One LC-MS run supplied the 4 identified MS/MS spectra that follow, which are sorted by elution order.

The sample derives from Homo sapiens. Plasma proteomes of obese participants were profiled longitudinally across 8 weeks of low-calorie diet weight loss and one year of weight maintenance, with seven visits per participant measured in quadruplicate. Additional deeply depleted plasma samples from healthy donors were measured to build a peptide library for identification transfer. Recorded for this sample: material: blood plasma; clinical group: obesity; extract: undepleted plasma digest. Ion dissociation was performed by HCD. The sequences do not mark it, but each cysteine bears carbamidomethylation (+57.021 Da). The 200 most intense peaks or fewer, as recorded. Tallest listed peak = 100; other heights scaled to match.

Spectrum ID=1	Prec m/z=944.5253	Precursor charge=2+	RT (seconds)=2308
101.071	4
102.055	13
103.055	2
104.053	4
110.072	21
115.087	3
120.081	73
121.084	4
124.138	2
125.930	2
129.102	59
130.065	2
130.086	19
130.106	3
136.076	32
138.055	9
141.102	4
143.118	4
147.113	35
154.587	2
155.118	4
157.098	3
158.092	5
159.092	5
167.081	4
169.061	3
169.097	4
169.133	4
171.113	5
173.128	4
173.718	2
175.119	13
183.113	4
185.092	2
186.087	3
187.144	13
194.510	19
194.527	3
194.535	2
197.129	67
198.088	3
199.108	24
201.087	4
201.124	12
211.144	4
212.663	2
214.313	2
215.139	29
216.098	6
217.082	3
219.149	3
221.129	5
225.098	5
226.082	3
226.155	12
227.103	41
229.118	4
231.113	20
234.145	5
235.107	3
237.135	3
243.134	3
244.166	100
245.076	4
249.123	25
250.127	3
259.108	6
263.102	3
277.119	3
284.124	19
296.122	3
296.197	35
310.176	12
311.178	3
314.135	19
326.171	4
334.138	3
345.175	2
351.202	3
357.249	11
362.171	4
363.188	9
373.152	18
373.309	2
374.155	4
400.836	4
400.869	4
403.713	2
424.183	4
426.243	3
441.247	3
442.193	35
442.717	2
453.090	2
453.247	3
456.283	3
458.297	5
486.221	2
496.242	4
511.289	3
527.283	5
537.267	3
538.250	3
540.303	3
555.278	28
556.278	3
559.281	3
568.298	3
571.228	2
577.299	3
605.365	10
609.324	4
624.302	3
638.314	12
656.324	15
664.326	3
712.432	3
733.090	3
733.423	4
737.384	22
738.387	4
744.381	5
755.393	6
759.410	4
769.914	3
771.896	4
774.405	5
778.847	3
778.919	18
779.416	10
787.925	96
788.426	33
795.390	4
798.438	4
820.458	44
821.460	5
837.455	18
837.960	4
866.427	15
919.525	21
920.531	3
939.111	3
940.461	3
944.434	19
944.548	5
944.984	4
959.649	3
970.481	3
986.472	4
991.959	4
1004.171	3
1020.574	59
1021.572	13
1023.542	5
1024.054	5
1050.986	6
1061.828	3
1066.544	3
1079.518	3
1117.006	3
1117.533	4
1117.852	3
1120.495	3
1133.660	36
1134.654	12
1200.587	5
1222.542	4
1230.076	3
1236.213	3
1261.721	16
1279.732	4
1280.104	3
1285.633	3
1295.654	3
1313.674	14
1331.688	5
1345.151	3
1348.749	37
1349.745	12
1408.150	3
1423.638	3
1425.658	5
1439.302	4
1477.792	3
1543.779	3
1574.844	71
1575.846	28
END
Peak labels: y1 +K (147.113), y2 +P (244.166), y3 +L (357.249), y4 +T (458.297), y5 +F (605.365), y6 +Q (733.423), y7 +S (820.458), y8 +V (919.525), y9 +T (1020.574), y10 +L (1133.660), y11 +Q (1261.721), y12 +S (1348.749), y13 +E (1477.792), y14 +P (1574.844), y14++ (787.925), y15++ +V (837.455), b2 +IT (215.139), b5 +VPE (540.303), b7 +SQ (755.393), y1-H2O (129.102), y1-NH3 (130.086), y2-H2O (226.155), y14-H2O++ (778.919), b2-H2O (197.129), b3-H2O (296.197), b6-H2O (609.324), b7-H2O (737.384), a2 (187.144), TV-CO internal (173.128), TV-H2O internal (183.113), SQ-H2O internal (198.088), PE-CO internal (199.108), TV internal (201.124), LP internal (211.144), SQ internal (216.098), ES internal (217.082), FT-CO internal (221.129), PE internal (227.103), FT-H2O internal (231.113), FT internal (249.123), PES-H2O internal (296.122), PES internal (314.135), VPE internal (326.171), PESQ internal (442.193), PESQL internal (555.278), PESQLT internal (656.324), imm(Q) (101.071), imm(E) (102.055), imm(F) (120.081), imm(F) 13C (121.084), y1-H2O 13C (130.106), FT internal 13C (250.127), PESQL internal 13C (556.278), b7-H2O 13C (738.387), y14-H2O++ 13C (779.416), y14++ 13C (788.426), y7 13C (821.460), y15++ 13C (837.960), y8 13C (920.531), y9 13C (1021.572), y10 13C (1134.654), y12 13C (1349.745), y14 13C (1575.846)
Best candidate: ITVPESQLTVSQFTLPK (confidence 0.99)
Share of listed intensity explained: 69% | Taxon: Homo sapiens

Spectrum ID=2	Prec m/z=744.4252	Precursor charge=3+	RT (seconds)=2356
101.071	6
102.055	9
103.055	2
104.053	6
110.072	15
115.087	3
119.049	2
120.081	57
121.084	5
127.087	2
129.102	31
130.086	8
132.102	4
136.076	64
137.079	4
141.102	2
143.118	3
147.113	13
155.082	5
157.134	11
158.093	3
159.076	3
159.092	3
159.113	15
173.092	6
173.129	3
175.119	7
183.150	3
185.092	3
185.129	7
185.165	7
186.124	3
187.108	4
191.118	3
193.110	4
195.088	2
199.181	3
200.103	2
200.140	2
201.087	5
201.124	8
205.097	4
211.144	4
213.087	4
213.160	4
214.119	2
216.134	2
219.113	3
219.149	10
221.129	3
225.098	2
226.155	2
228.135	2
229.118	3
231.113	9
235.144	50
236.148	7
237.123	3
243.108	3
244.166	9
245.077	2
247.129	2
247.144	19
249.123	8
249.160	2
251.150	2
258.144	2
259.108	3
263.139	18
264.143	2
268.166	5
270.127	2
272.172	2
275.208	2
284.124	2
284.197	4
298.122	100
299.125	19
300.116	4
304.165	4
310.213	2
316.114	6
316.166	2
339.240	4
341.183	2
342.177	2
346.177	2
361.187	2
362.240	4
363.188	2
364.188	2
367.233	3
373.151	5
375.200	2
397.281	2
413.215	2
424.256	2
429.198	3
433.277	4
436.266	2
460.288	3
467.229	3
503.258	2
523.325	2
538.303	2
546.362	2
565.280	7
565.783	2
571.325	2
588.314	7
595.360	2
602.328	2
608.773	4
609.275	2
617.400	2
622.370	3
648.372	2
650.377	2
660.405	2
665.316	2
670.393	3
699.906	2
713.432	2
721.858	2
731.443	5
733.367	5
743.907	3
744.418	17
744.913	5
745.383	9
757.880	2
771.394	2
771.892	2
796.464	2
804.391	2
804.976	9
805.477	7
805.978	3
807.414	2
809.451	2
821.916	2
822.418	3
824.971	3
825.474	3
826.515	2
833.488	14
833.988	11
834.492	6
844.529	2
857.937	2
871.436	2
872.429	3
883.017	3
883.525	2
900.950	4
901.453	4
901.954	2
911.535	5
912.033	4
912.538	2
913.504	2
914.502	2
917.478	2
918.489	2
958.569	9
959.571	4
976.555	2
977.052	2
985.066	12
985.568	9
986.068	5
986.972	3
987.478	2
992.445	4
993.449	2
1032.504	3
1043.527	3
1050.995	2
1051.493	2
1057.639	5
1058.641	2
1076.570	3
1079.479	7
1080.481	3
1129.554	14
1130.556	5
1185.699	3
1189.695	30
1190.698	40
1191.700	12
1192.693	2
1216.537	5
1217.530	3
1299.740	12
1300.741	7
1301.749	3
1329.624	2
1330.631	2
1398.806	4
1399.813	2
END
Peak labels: y1 +K (147.113), y2 +K (275.208), y3 +S (362.240), y4 +A (433.277), y5 +L (546.362), y6 +A (617.400), y7 +N (731.443), y8 +I (844.529), y9 +N (958.569), y10 +V (1057.639), y11 +Q (1185.699), y12 +N (1299.740), y12++ (650.377), y13 +V (1398.806), y13++ (699.906), y15++ +PL (804.976), y16++ +G (833.488), y17++ +V (883.017), y18++ +G (911.535), y19++ +F (985.066), b2 +YV (263.139), b4 +FG (467.229), y1-H2O (129.102), y1-NH3 (130.086), y7-H2O (713.432), y8-H2O (826.515), y15-NH3++ (796.464), y16-NH3++ (824.971), y19-NH3++ (976.555), a2 (235.144), GVG internal (214.119), GPL internal (268.166), VFG internal (304.165), PLV internal (310.213), VNQ internal (342.177), FGVG internal (361.187), VGPL internal (367.233), NINA internal (413.215), PLVN internal (424.256), imm(Q) (101.071), imm(F) (120.081), imm(Y) (136.076), imm(F) 13C (121.084), imm(Y) 13C (137.079), a2 13C (236.148), b2 13C (264.143), y15++ 13C (805.477), y15++ 13C2 (805.978), y16-NH3++ 13C (825.474), y16++ 13C (833.988), y16++ 13C2 (834.492), y17++ 13C (883.525), y18++ 13C (912.033), y18++ 13C2 (912.538), y9 13C (959.571), y19-NH3++ 13C (977.052), y19++ 13C (985.568), y19++ 13C2 (986.068), y10 13C (1058.641), y12 13C (1300.741), y12 13C2 (1301.749), y13 13C (1399.813)
Best candidate: YVFGVGPLVNQVNINALASKK (confidence 0.99)
Share of listed intensity explained: 40% | Taxon: Homo sapiens
Probably co-isolated: FVIPDISEPGTWK (2+, m/z 744.89): b2 (247.144), y5 (588.314), y7 (804.391), y8 (917.478), y9 (1032.504), y10 (1129.554)

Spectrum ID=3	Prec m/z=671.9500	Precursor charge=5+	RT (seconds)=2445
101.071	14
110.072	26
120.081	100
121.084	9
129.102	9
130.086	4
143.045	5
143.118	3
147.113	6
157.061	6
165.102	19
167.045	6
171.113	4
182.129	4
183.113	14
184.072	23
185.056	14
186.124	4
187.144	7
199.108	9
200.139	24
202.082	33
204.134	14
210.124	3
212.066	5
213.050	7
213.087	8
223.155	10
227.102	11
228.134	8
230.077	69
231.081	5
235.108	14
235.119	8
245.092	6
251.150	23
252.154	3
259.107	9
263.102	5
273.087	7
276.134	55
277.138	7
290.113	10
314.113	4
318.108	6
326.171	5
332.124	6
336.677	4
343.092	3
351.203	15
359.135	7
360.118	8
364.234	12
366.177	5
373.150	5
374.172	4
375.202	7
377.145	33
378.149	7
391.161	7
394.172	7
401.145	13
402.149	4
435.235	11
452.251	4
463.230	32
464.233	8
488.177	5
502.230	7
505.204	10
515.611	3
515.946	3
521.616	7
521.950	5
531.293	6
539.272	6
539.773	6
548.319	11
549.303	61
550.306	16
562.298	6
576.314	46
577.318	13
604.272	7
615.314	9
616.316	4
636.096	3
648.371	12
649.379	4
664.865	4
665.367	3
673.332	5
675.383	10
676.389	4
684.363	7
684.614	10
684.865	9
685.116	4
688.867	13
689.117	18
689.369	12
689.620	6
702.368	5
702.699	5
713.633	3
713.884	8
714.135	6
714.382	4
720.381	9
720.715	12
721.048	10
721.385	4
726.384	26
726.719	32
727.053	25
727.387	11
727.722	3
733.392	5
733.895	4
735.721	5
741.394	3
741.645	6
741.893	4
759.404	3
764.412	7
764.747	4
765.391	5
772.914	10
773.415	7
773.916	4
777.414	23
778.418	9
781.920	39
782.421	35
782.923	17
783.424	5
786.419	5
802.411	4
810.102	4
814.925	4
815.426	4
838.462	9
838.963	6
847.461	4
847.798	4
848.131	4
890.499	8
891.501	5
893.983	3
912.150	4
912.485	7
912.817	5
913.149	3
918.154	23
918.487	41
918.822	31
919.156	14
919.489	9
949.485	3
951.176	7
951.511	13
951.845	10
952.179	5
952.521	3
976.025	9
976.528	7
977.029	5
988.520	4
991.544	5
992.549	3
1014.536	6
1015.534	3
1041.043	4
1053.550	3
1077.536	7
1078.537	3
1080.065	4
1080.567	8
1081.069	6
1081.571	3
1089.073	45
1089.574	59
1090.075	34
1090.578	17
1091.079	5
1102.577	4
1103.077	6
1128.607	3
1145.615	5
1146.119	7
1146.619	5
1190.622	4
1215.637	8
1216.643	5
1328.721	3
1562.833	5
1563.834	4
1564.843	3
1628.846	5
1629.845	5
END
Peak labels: y1 +K (147.113), y2 +G (204.134), y3 +F (351.203), y4 +T (452.251), y5 +P (549.303), y6 +V (648.371), y7 +E (777.414), y8 +I (890.499), y9 +T (991.544), y10 +H (1128.607), y11 +S (1215.637), y12 +I (1328.721), y12++ (664.865), y13++ +H (733.392), y14 +P (1562.833), y14++ (781.920), y14+++ (521.616), y15++ +L (838.462), y17++ +FQ (976.025), y19++ +PE (1089.073), y19+++ (726.384), y20++ +I (1145.615), y22+++ +LH (847.461), y24+++ +PD (918.154), y25+++ +V (951.176), b2 +ND (230.077), b3 +F (377.145), b4 +Q (505.204), b5 +V (604.272), y1-H2O (129.102), y1-NH3 (130.086), y2-H2O (186.124), y5-H2O (531.293), y7-H2O (759.404), y14-H2O++ (772.914), y16-NH3++ (893.983), y19-H2O++ (1080.065), y19-NH3++ (1080.567), b2-H2O (212.066), b2-NH3 (213.050), b3-H2O (359.135), b3-NH3 (360.118), b4-NH3 (488.177), a2 (202.082), PT-CO internal (171.113), PT internal (199.108), QV-CO internal (200.139), PD internal (213.087), LH-CO internal (223.155), PE internal (227.102), QV internal (228.134), DF-CO internal (235.108), PH internal (235.119), LH internal (251.150), DF internal (263.102), FQ internal (276.134), PDL internal (326.171), LHI internal (364.234), DLH internal (366.177), PEF internal (374.172), FQV internal (375.202), DFQ internal (391.161), PHIS internal (435.235), PDLH internal (463.230), PEFQ internal (502.230), PDLHI internal (576.314), PEFQL internal (615.314), imm(Q) (101.071), imm(H) (110.072), imm(F) (120.081), imm(F) 13C (121.084), b2 13C (231.081), LH internal 13C (252.154), FQ internal 13C (277.138), b3 13C (378.149), PDLH internal 13C (464.233), y14+++ 13C (521.950), y5 13C (550.306), PDLHI internal 13C (577.318), PEFQL internal 13C (616.316), y6 13C (649.379), y12++ 13C (665.367), y19+++ 13C (726.719), y19+++ 13C2 (727.053), y19+++ 13C3 (727.387), y13++ 13C (733.895), y14-H2O++ 13C (773.415), y14-H2O++ 13C2 (773.916), y7 13C (778.418), y14++ 13C (782.421), y14++ 13C2 (782.923), y14++ 13C3 (783.424), y15++ 13C (838.963), y22+++ 13C (847.798), y22+++ 13C2 (848.131), y8 13C (891.501), y24+++ 13C (918.487), y24+++ 13C2 (918.822), y24+++ 13C3 (919.156), y25+++ 13C (951.511), y25+++ 13C2 (951.845), y25+++ 13C3 (952.179), y17++ 13C (976.528), y17++ 13C2 (977.029), y9 13C (992.549), y19-NH3++ 13C (1081.069), y19-NH3++ 13C2 (1081.571), y19++ 13C (1089.574), y19++ 13C2 (1090.075), y19++ 13C3 (1090.578), y20++ 13C (1146.119), y20++ 13C2 (1146.619), y11 13C (1216.643), y14 13C (1563.834), y14 13C2 (1564.843)
Best candidate: NDFQVPDLHIPEFQLPHISHTIEVPTFGK (confidence 0.99)
Share of listed intensity explained: 74% | Taxon: Homo sapiens

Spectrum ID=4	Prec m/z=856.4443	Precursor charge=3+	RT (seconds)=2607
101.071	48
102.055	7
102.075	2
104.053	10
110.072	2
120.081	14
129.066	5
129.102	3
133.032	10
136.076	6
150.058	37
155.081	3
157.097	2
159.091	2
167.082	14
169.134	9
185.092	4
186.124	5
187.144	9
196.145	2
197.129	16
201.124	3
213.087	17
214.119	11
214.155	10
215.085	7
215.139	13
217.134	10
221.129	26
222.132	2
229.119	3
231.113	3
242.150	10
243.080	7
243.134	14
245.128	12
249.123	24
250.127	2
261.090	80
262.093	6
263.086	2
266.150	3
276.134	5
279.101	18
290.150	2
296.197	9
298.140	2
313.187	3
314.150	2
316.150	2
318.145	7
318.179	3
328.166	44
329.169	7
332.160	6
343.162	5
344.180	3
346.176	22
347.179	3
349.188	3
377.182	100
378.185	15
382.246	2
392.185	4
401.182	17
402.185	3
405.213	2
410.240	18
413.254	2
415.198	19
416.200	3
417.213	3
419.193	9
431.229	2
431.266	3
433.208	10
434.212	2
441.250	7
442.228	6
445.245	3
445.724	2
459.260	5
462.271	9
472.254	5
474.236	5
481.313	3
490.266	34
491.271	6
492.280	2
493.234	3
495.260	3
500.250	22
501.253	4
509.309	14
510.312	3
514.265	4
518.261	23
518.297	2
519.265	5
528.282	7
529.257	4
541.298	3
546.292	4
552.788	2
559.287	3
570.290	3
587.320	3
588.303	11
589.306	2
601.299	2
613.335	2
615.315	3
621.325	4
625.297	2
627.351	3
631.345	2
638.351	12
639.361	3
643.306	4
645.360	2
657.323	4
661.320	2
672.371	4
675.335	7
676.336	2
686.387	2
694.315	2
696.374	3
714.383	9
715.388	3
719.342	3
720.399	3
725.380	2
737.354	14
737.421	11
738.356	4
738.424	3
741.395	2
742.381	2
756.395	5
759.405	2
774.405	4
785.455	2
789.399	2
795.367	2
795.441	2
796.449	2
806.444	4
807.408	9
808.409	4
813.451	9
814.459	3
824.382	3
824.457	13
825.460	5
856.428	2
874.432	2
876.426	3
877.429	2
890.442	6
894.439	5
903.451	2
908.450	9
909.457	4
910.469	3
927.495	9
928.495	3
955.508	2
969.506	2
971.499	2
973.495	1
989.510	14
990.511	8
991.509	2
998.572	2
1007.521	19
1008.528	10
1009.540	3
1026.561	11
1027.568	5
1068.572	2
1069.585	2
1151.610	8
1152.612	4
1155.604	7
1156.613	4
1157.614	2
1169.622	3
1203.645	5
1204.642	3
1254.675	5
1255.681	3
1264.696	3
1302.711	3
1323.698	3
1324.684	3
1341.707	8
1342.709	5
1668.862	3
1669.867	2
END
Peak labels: y1 +M (150.058), y2 +E (279.101), y3 +I (392.185), y4 +T (493.234), y6 +PF (737.354), y7 +S (824.382), b2 +TF (249.123), b3 +Q (377.182), b4 +I (490.266), b5 +P (587.320), b7 +GY (807.408), b8 +T (908.450), b9 +V (1007.521), b11 +PV (1203.645), b12 +V (1302.711), y2-H2O (261.090), y6-H2O (719.342), b2-H2O (231.113), b4-H2O (472.254), b5-NH3 (570.290), b7-H2O (789.399), b8-H2O (890.442), b9-H2O (989.510), a2 (221.129), a3 (349.188), a4 (462.271), VPV internal (296.197), EVS-H2O internal (298.140), VVN internal (313.187), SPF-H2O internal (314.150), EVS internal (316.150), PGY internal (318.145), PFT-H2O internal (328.166), SPF internal (332.160), NVE internal (343.162), TIE internal (344.180), PFT internal (346.176), PVVN internal (410.240), PGYT internal (419.193), IPGY internal (431.229), SPFT internal (433.208), VNVE internal (442.228), PFTI internal (459.260), PVVNV internal (509.309), PGYTV internal (518.261), PFTIE internal (588.303), PGYTVP internal (615.315), PVVNVE internal (638.351), imm(Q) (101.071), imm(E) (102.055), imm(M) (104.053), imm(F) (120.081), imm(Y) (136.076), imm(Q) 13C (102.075), a2 13C (222.132), b2 13C (250.127), y2-H2O 13C (262.093), PFT-H2O internal 13C (329.169), PFT internal 13C (347.179), b3 13C (378.185), SPFT internal 13C (434.212), b4 13C (491.271), PVVNV internal 13C (510.312), PGYTV internal 13C (519.265), PFTIE internal 13C (589.306), y6 13C (738.356), b7 13C (808.409), b8 13C (909.457), b9-H2O 13C (990.511), b9-H2O 13C2 (991.509), b9 13C (1008.528), b11 13C (1204.642)
Best candidate: TFQIPGYTVPVVNVEVSPFTIEM (confidence 0.99)
Share of listed intensity explained: 58% | Taxon: Homo sapiens